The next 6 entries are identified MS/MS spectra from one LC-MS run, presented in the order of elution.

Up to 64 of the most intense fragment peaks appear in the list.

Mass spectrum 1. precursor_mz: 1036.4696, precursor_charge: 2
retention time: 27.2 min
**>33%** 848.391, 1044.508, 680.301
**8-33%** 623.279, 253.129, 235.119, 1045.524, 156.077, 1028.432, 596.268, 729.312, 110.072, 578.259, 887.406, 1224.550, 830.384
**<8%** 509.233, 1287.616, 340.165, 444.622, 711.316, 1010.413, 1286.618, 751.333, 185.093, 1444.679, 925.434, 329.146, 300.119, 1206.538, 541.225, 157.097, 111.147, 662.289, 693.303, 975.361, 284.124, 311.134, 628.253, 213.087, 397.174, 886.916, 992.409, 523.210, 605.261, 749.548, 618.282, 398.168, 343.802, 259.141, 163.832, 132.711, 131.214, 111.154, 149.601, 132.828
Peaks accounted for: 156.077 [y1]; 253.129 [y2]; 340.165 [y3]; 623.279 [y6]; 680.301 [y7]; 751.333 [y8]; 848.391 [y9]; 1044.508 [y11]; 1286.618 [y14]; 1444.679 [y16]; 886.916 [y20++]; 185.093 [b2]; 300.119 [b3]; 397.174 [b4]; 541.225 [b6]; 628.253 [b7]; 1028.432 [b12]; 1224.550 [b14]; 235.119 [y2-H2O]; 605.261 [y6-H2O]; 662.289 [y7-H2O]; 830.384 [y9-H2O]; 523.210 [b6-H2O]; 1010.413 [b12-H2O]; 1206.538 [b14-H2O]; 157.097 [a2]; 213.087 [int(PD)]; 284.124 [int(PGE)]; 329.146 [int(PSGS)]; 509.233 [int(PAGPGE)]; 110.072 [immonium H]; 1287.616 [y14 isotope]
Likeliest peptide: SPDPSGSSAGGQPVPAGPGESPH (99%)

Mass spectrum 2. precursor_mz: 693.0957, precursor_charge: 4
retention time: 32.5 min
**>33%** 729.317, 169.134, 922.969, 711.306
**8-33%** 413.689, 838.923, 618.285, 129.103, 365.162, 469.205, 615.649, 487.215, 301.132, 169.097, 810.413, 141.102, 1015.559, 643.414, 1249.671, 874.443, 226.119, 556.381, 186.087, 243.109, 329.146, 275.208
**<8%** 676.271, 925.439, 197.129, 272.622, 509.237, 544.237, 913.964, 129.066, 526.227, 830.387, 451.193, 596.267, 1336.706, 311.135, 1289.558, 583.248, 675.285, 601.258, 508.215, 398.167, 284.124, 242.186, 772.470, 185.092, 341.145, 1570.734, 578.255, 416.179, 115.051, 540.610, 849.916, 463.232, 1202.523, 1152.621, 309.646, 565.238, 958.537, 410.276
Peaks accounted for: 275.208 [y2]; 556.381 [y5]; 643.414 [y6]; 958.537 [y8]; 1015.559 [y9]; 1152.621 [y10]; 1249.671 [y11]; 1336.706 [y12]; 810.413 [y15++]; 540.610 [y15+++]; 838.923 [y16++]; 874.443 [y17++]; 922.969 [y18++]; 615.649 [y18+++]; 185.092 [b2]; 329.146 [b4]; 416.179 [b5]; 487.215 [b6]; 544.237 [b7]; 601.258 [b8]; 729.317 [b9]; 925.439 [b11]; 129.103 [y1-H2O]; 913.964 [y18-H2O++]; 311.135 [b4-H2O]; 398.167 [b5-H2O]; 469.205 [b6-H2O]; 526.227 [b7-H2O]; 583.248 [b8-H2O]; 711.306 [b9-H2O]; 115.051 [int(GG)]; 129.066 [int(AG)]; 141.102 [int(PA-CO)]; 169.097 [int(PA)]; 169.134 [int(PV-CO)]; 186.087 [int(GQ)]; 197.129 [int(PV)]; 226.119 [int(QP)]; 242.186 [int(LK)]; 243.109 [int(GGQ)]; 284.124 [int(PGE)]; 341.145 [int(GPGE)]; 410.276 [int(PALK)]; 451.193 [int(ESPH)]; 509.237 [int(PAGPGE)]
Likeliest peptide: PSGSSAGGQPVPAGPGESPHGWESPALKK (99%)

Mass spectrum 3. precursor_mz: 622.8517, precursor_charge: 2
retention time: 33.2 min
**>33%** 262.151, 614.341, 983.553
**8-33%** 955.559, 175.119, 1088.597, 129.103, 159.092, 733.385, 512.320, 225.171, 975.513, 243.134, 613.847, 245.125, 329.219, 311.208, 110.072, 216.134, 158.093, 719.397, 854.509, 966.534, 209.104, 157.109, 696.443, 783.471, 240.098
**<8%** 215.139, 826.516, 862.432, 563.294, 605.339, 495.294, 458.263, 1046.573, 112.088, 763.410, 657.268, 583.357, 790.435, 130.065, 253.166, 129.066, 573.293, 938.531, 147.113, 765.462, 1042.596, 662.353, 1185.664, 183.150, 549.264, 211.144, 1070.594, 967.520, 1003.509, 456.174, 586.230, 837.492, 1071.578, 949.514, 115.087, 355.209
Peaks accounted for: 175.119 [y1]; 262.151 [y2]; 549.264 [y5]; 662.353 [y6]; 733.385 [y7]; 862.432 [y8]; 975.513 [y9]; 1088.597 [y10]; 512.320 [b4]; 583.357 [b5]; 696.443 [b6]; 783.471 [b7]; 854.509 [b8]; 983.553 [b9]; 1070.594 [b10]; 157.109 [y1-H2O]; 158.093 [y1-NH3]; 245.125 [y2-NH3]; 1071.578 [y10-NH3]; 253.166 [b2-NH3]; 495.294 [b4-NH3]; 765.462 [b7-H2O]; 837.492 [b8-NH3]; 966.534 [b9-NH3]; 826.516 [a8]; 955.559 [a9]; 1042.596 [a10]; 613.847 [precursor-H2O++]; 614.341 [precursor-NH3++]; 215.139 [int(LE-CO)]; 243.134 [int(LE)]; 112.088 [immonium R-NH3]
Likeliest peptide: RLLEALSAESR (99%)

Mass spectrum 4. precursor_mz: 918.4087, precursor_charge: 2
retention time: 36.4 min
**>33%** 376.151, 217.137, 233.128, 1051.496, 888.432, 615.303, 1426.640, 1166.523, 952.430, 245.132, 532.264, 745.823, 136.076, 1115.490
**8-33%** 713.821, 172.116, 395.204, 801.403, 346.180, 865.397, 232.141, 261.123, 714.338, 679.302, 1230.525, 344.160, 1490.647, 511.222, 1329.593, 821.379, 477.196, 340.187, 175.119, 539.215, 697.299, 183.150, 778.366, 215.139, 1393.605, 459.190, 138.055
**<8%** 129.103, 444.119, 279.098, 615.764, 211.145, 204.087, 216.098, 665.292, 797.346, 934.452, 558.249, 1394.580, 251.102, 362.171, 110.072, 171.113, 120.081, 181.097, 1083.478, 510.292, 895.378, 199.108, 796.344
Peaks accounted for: 175.119 [y1]; 232.141 [y2]; 395.204 [y3]; 532.264 [y4]; 679.302 [y5]; 778.366 [y6]; 865.397 [y7]; 952.430 [y8]; 1115.490 [y9]; 558.249 [y9++]; 1230.525 [y10]; 615.764 [y10++]; 697.299 [y11++]; 1490.647 [y12]; 745.823 [y12++]; 796.344 [y13++]; 245.132 [b2]; 346.180 [b3]; 615.303 [y5-CH4SO]; 801.403 [y7-CH4SO]; 888.432 [y8-CH4SO]; 1051.496 [y9-CH4SO]; 1166.523 [y10-CH4SO]; 1329.593 [y11-CH4SO]; 1426.640 [y12-CH4SO]; 713.821 [y12-CH4SO++]; 217.137 [a2]; 171.113 [int(TP-CO)]; 181.097 [int(TP-H2O)]; 199.108 [int(TP)]; 215.139 [int(LT)]; 233.128 [int(PY-CO)]; 251.102 [int(YS)]; 261.123 [int(PY)]; 279.098 [int(YD)]; 344.160 [int(TPY-H2O)]; 362.171 [int(TPY)]; 376.151 [int(PYD)]; 477.196 [int(TPYD)]; 539.215 [int(PYDY)]; 110.072 [immonium H]; 136.076 [immonium Y]
Likeliest peptide: MLTPYDYSSVM(+15.99)HYGR (99%)

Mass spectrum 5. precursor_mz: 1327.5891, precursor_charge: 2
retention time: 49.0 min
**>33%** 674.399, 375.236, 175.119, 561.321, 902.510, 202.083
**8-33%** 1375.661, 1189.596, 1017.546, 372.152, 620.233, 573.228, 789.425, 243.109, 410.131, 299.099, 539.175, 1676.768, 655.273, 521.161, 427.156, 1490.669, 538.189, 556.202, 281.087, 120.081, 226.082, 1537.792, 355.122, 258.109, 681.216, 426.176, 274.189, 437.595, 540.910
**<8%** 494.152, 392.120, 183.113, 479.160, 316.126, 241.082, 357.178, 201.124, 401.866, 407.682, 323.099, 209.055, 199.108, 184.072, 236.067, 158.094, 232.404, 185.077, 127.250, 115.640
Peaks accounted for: 175.119 [y1]; 274.189 [y2]; 375.236 [y3]; 561.321 [y4]; 674.399 [y5]; 789.425 [y6]; 902.510 [y7]; 1017.546 [y8]; 1189.596 [y10]; 1375.661 [y12]; 1490.669 [y13]; 1676.768 [y15]; 202.083 [b2]; 316.126 [b3]; 573.228 [b5]; 158.094 [y1-NH3]; 184.072 [b2-H2O]; 299.099 [b3-NH3]; 426.176 [b4-H2O]; 427.156 [b4-NH3]; 556.202 [b5-NH3]; 655.273 [b6-NH3]; 183.113 [int(TV-H2O)]; 201.124 [int(TV)]; 243.109 [int(NQ)]; 258.109 [int(QE)]; 357.178 [int(QEV)]; 372.152 [int(NQE)]; 120.081 [immonium F]
Likeliest peptide: SNNQEVSAFGEDGEGDDLDLWTVR as its M+1 isotope (90%)

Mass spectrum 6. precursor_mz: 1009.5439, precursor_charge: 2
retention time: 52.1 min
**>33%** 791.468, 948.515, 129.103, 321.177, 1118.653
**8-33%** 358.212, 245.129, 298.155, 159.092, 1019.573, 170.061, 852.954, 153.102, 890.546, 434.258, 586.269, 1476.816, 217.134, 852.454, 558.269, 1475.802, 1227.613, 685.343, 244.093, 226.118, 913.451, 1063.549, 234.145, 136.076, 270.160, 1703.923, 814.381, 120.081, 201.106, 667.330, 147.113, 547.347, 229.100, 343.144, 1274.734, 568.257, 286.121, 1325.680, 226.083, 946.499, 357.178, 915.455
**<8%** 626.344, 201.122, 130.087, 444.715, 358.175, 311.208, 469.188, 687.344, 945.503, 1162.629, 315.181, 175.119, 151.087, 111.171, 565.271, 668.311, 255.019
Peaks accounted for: 147.113 [y1]; 234.145 [y2]; 321.177 [y3]; 434.258 [y4]; 547.347 [y5]; 791.468 [y7]; 890.546 [y8]; 1019.573 [y9]; 1118.653 [y10]; 1274.734 [y12]; 1475.802 [y15]; 1703.923 [y17]; 852.454 [y17++]; 945.503 [y18++]; 315.181 [b2]; 1227.613 [b12]; 129.103 [y1-H2O]; 130.087 [y1-NH3]; 298.155 [b2-NH3]; 201.106 [int(PM-CO)]; 201.122 [int(LS)]; 217.134 [int(PF-CO)]; 229.100 [int(PM)]; 245.129 [int(PF)]; 286.121 [int(PMG)]; 343.144 [int(PMGG)]; 358.212 [int(PFL)]; 120.081 [immonium F]; 159.092 [immonium W]; 852.954 [y17++ isotope]; 1476.816 [y15 isotope]
Likeliest peptide: KWPMGGSGVVEVPFLLSSK (99%)

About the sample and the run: The sample was taken from Homo sapiens. Fragmented using HCD.